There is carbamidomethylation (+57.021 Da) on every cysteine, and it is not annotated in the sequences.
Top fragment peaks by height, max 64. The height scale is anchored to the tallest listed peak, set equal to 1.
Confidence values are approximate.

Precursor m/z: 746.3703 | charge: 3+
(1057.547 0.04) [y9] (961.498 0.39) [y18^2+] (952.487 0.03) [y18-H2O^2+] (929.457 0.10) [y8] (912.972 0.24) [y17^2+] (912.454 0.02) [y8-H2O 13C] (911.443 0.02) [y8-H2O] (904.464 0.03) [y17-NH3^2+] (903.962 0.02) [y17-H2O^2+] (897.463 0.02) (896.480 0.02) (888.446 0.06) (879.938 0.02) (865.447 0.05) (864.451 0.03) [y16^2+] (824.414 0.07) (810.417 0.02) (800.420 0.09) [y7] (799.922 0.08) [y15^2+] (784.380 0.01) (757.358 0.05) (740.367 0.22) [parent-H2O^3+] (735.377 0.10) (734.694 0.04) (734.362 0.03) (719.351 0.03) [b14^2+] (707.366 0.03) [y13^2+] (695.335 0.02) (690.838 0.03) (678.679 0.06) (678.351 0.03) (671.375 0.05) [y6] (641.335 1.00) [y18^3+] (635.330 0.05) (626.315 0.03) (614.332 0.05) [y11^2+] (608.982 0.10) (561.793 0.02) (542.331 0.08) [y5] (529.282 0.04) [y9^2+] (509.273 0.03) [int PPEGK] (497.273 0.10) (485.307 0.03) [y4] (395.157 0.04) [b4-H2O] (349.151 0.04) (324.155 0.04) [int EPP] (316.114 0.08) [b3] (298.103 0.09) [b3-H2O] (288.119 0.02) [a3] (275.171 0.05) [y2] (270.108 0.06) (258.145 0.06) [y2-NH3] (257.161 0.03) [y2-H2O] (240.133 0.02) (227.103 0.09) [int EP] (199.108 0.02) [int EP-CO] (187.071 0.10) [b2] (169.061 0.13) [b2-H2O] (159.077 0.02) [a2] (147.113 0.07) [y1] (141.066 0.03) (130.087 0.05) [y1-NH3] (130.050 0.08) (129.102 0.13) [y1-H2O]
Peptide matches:
1. EGEPPEGKGEGLKEEEGPLQK, 0.99
Modifications: none
Precursor mass error: +1.4 ppm
Cleavages seen: 15 of 20
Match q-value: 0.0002
Source protein: Filensin (BFSP1, Q06002)
Protein positions: 600-620
Observed mass: 2236.089 Da

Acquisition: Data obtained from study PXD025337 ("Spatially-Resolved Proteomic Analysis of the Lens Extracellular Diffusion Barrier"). The sample analysed here came from Bos taurus. Recorded for this sample: material: lens cortex (laser capture microdissected). Digestion enzyme: trypsin. Fragmentation by HCD; spectra measured on Q Exactive Plus.